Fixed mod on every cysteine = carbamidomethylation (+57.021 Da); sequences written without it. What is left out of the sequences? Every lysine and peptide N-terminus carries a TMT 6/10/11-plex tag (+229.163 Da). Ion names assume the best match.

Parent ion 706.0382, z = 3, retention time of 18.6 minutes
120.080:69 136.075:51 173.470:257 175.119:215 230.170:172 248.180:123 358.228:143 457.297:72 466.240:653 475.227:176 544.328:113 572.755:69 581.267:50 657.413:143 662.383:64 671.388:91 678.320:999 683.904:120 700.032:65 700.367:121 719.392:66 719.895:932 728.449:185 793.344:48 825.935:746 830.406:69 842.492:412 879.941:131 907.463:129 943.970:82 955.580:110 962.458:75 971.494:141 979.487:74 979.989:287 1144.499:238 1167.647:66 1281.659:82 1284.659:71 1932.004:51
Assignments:
mz,ion
136.075,immonium Y
175.119,y1
230.170,cleaved tag
358.228,b1
457.297,b2
466.240,y3
475.227,y7^2+
544.328,b3
572.755,y9-NH3^2+
581.267,y4
657.413,b4
662.383,b10^2+
678.320,y5
700.032,parent-H2O^3+
700.367,parent-NH3^3+
719.895,b11^2+
728.449,b5
793.344,y6
825.935,b13^2+
830.406,y14^2+
842.492,b6
879.941,y15^2+
907.463,b14^2+
955.580,b7
971.494,b15^2+
1144.499,y9-NH3
1167.647,b9
Assignment: QVSLANLPDRDPDYQR
Conf.: near certain
Formula: C88[13C]4H147N26[15N]O30 | Error: +0.8 ppm | Matched intensity: 81% | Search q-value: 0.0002 | From protein: Uncharacterized protein (CTHT_0033390, G0S5R9) | Observed mass: 2115.093 Da | Residues whose order the peaks leave open: P8-D9

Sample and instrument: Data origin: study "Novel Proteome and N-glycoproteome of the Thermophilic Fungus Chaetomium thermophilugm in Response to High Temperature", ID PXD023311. Organism: Thermochaetoides thermophila. Recorded for this sample: strain: CGMCC 3.17990; material: mycelium; medium: CCM medium; time: 3 days growth; temperature: 30, 50 and 55 °C mixed in one TMT set; fraction: 15. For digestion, trypsin was used. The peptide ions were fragmented by HCD; the mass spectrometer was Q Exactive Plus.